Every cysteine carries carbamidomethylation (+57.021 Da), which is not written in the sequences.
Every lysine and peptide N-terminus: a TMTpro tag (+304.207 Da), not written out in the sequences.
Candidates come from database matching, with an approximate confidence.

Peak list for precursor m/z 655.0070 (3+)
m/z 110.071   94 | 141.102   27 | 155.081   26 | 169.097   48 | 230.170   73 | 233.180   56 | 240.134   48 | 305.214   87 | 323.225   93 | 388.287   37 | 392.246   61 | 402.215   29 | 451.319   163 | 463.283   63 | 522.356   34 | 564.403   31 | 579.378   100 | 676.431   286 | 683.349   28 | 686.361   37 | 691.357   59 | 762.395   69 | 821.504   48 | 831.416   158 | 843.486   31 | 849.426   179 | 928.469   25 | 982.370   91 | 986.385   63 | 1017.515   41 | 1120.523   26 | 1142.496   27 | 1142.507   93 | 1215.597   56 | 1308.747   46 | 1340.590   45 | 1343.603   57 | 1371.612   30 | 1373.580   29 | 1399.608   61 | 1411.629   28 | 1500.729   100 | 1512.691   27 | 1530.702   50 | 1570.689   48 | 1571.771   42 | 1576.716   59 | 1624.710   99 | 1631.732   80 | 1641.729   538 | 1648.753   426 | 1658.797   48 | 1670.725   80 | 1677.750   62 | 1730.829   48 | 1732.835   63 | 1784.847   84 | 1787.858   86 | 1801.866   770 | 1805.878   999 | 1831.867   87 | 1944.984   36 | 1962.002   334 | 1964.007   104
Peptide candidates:
1) SAPTSPCDQELK + a sodium ion in place of a proton (+21.982 Da) (site open)	low, 40%
2) another sequence or form	low, 60%
Measured neutral mass: 1961.999 Da
Fragment assignments: whole tag (305.21) | b1 (392.25) | y1 (451.32) | b2 (463.28) | y2 (564.40) | y4 (821.50) | b8 (1142.51) | y7 (1215.60) | a10 (1371.61) | b10 (1399.61) | y10 (1500.73) | b11 (1512.69) | y11 (1571.77)

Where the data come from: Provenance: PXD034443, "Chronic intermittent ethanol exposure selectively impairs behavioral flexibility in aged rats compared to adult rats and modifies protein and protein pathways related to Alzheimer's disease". The sample material stems from Rattus norvegicus. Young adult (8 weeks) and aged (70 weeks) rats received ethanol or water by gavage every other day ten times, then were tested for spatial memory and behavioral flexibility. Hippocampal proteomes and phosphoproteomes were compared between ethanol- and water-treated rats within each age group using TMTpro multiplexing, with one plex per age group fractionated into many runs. The sample: material: hippocampus; time: aged (70 weeks old at start); tmt mix: ethanol gavage and water gavage rats; fraction: 19. Proteins were digested with trypsin. Instrument for these spectra: Q Exactive HF.